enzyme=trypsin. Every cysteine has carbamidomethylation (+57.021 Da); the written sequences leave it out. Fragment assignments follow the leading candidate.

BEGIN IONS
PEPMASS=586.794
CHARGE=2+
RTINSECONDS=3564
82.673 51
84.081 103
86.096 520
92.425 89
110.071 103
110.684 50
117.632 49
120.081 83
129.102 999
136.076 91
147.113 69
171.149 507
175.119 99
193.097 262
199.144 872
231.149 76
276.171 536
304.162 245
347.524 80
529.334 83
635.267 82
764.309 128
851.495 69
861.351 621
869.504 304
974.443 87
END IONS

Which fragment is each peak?
y1 175.12, y2 304.16, y5 635.27, y6 764.31, y7 861.35, y8 974.44, b2 199.14, a2 171.15, Imm-L/I 86.10

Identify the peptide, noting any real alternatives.
1) VVLPESEDER (99%)

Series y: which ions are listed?
y1, y2, y5, y6, y7 and y8.

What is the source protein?
Phosphate acetyltransferase (pta, Q9ZKU4, Helicobacter pylori), residues 212 to 221.

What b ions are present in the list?
b2.